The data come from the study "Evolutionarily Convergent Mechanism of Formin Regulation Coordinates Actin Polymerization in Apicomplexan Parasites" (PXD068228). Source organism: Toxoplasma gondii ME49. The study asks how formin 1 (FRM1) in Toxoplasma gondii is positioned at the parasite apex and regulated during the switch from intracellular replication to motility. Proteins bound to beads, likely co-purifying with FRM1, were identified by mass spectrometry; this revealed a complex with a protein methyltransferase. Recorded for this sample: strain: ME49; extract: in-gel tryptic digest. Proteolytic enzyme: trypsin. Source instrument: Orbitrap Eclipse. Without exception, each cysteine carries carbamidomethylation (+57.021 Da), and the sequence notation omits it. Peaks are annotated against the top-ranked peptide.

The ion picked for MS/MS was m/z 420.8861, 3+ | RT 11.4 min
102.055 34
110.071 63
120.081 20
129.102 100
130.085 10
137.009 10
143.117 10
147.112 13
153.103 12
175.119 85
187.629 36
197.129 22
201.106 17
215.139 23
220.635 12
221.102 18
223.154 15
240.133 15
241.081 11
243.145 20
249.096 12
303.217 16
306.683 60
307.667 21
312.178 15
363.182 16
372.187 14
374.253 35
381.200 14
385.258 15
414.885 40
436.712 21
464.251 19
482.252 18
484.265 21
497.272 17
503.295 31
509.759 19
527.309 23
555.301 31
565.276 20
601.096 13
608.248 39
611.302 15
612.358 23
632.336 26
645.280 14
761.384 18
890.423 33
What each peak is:
102.06,a1
175.12,y1
187.63,y3^2
215.14,a2
243.15,y4-H2O^2
303.22,y2
307.67,y5-H2O^2
372.19,y6-H2O^2
374.25,y3
381.20,y6^2
414.89,prec-H2O^3
436.71,y7-H2O^2
503.30,y4
509.76,y8^2
611.30,b5-H2O
632.34,y5
761.38,y6
890.42,y7
Interpretation: ELKEEEEAKR
Confidence: high, 99%
Molecular formula: C52H89N15O21
Precursor error: +0.6 ppm
Bond coverage: 8 of 9
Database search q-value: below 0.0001
Precursor neutral mass: 1259.636 Da